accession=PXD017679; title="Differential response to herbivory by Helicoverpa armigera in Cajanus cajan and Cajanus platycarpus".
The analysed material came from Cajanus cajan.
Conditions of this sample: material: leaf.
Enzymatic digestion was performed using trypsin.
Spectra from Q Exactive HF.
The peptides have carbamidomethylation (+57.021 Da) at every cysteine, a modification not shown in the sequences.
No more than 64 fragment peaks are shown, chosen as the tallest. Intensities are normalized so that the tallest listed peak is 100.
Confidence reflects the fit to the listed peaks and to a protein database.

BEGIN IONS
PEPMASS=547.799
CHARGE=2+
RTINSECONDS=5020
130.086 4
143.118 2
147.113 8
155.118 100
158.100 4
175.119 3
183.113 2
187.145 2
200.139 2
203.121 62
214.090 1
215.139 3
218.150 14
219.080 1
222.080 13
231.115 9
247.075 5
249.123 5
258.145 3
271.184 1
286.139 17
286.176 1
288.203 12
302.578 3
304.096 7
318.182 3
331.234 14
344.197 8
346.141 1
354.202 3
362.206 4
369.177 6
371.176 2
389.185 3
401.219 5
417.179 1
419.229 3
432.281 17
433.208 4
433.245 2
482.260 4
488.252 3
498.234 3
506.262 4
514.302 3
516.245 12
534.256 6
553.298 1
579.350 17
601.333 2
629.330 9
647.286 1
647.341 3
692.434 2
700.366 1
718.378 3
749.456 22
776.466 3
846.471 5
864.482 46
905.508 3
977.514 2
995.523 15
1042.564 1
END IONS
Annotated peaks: 147.113 [y1 +K], 218.150 [y2 +A], 331.234 [y3 +L], 432.281 [y4 +T], 579.350 [y5 +F], 692.434 [y6 +L], 749.456 [y7 +G], 864.482 [y8 +D], 995.523 [y9 +M], 231.115 [b2 +VM], 346.141 [b3 +D], 516.245 [b5 +GL], 130.086 [y1-NH3], 200.139 [y2-H2O], 846.471 [y8-H2O], 977.514 [y9-H2O], 498.234 [b5-H2O], 203.121 [a2], 488.252 [a5], 187.145 [int. TL-CO], 215.139 [int. TL], 219.080 [int. MD-CO], 247.075 [int. MD], 249.123 [int. FT], 286.139 [int. DGL], 286.176 [int. TLA], 304.096 [int. MDG], 318.182 [int. GLF], 344.197 [int. LFT-H2O], 362.206 [int. LFT], 417.179 [int. MDGL], 419.229 [int. GLFT], 433.208 [int. DGLF], 433.245 [int. FTLA]
Candidate peptides:
1. VMDGLFTLAK (99%)
Modifications: none
Molecular formula: C50H83N11O14S
Share of listed intensity explained: 61%
Bond coverage: 9 of 9
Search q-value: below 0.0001
Protein match: oligopeptidase A (KK1_012667, A0A151THA9)
Neutral mass: 1093.583 Da